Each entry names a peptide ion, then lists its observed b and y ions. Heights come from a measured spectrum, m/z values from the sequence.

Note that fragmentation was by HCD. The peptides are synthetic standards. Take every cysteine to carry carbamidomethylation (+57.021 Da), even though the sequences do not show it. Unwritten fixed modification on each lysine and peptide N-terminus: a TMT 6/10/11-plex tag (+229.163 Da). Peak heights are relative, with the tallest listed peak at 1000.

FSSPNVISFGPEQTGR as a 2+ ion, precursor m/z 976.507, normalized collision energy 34
1575.776,"120" = y15 / 1491.768,"30" = b12 / 1488.744,"90" = y14 / 1401.712,"360" = y13 / 1304.659,"40" = y12 / 1265.673,"90" = b10 / 1208.651,"100" = b9 / 1190.616,"130" = y11 / 1091.548,"270" = y10 / 1061.583,"190" = b8
978.464,"530" = y9 / 974.551,"500" = b7 / 891.432,"180" = y8 / 861.467,"530" = b6 / 762.398,"340" = b5 / 744.363,"360" = y7 / 701.360,"20" = y13²⁺ / 687.342,"170" = y6 / 648.355,"10" = b4 / 590.289,"20" = y5
551.303,"1000" = b3 / 464.271,"690" = b2 / 461.247,"390" = y4 / 377.239,"810" = b1 / 333.188,"110" = y3 / 232.140,"100" = y2 / 175.119,"190" = y1

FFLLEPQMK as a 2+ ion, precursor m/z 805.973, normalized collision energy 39
1234.707,"70" = y8 / 1104.629,"30" = b7 / 1087.638,"70" = y7 / 976.570,"20" = b6 / 974.554,"140" = y6 / 879.518,"450" = b5 / 861.470,"160" = y5 / 750.475,"330" = b4 / 732.428,"1000" = y4 / 637.391,"540" = b3
635.375,"50" = y3 / 524.307,"540" = b2 / 507.316,"220" = y2 / 377.239,"450" = b1 / 376.276,"250" = y1 / 366.717,"10" = y4²⁺

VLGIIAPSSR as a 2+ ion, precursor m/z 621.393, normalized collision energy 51
913.547,"40" = y9 / 800.462,"40" = y8 / 796.549,"20" = b6 / 743.441,"20" = y7 / 725.512,"90" = b5 / 630.357,"50" = y6 / 612.428,"460" = b4 / 517.273,"100" = y5 / 499.344,"1000" = b3 / 446.236,"170" = y4
442.323,"260" = b2 / 349.183,"20" = y3 / 329.239,"510" = b1 / 262.151,"80" = y2 / 175.119,"390" = y1

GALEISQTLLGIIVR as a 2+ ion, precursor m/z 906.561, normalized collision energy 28
1341.810,"333" = y12 / 1212.767,"667" = y11 / 1099.683,"667" = y10 / 884.593,"333" = y8 / 713.440,"667" = b5 / 600.355,"1000" = b4 / 471.313,"333" = b3 / 358.229,"667" = b2 / 175.119,"1000" = y1

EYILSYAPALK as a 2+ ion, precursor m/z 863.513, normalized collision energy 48
835.476,"70" = b5 / 748.444,"120" = b4 / 728.487,"30" = y5 / 657.450,"140" = y4 / 635.360,"300" = b3 / 560.397,"40" = y3 / 522.276,"700" = b2 / 489.360,"110" = y2 / 376.276,"250" = y1 / 359.213,"1000" = b1